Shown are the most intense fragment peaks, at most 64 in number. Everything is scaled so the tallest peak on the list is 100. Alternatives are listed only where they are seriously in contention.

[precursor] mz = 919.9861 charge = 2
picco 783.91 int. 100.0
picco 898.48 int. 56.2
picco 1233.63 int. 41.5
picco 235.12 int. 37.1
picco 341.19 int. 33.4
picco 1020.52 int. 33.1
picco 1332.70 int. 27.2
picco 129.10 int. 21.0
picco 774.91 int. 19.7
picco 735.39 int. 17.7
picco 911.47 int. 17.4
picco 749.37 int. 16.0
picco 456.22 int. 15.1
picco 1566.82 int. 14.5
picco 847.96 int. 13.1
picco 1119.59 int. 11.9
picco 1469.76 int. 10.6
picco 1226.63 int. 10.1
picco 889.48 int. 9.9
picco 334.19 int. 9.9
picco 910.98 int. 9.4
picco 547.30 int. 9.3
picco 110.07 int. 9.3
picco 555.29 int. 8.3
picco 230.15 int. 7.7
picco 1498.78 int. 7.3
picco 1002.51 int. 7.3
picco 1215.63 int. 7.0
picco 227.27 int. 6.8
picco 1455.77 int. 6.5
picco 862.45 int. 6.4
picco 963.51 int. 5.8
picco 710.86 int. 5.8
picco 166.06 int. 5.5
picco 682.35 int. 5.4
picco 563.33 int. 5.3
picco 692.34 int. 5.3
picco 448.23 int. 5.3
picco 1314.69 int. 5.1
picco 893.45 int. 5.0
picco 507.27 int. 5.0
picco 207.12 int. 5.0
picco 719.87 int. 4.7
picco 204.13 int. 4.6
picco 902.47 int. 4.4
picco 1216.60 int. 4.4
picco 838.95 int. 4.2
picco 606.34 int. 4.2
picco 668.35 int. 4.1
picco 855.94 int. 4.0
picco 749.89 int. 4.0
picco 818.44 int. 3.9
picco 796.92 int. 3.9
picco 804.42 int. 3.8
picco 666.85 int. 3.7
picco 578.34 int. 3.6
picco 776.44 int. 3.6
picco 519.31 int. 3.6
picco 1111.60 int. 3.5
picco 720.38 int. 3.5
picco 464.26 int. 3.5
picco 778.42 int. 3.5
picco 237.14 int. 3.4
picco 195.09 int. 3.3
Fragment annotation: 204.13 y2; 341.19 y3; 456.22 y4; 555.29 y5; 692.34 y6; 749.37 y7; 862.45 y8; 963.51 y9; 1020.52 y10; 1119.59 y11; 1233.63 y12; 1332.70 y13; 666.85 y13 2+; 1469.76 y14; 735.39 y14 2+; 1566.82 y15; 783.91 y15 2+; 847.96 y16 2+; 507.27 b4; 606.34 b5; 720.38 b6; 1498.78 b14; 749.89 b14 2+; 129.10 y1-H2O; 1002.51 y10-H2O; 1215.63 y12-H2O; 1216.60 y12-NH3; 1314.69 y13-H2O; 774.91 y15-H2O 2+; 838.95 y16-H2O 2+; 578.34 a5; 910.98 p-H2O 2+; 911.47 p-NH3 2+; 195.09 internal-GH; 207.12 internal-PH-CO; 235.12 internal-PH; 237.14 internal-HV; 334.19 internal-PHV; 448.23 internal-PHVN; 547.30 internal-PHVNV; 110.07 immonium H
Possible peptides:
#1 [Carbamyl]-TKPHVNVGTIGHVDHGK - 85%
#2 anything else - 15%
Formula: C79H127N27O24 | Precursor error: +1.6 ppm | Explained intensity: 77% | Cleavages seen: 15 of 16 | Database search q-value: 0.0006 | Observed mass: 1837.958 Da

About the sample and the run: Proteins were cut into peptides with trypsin. Fragmentation was done with HCD.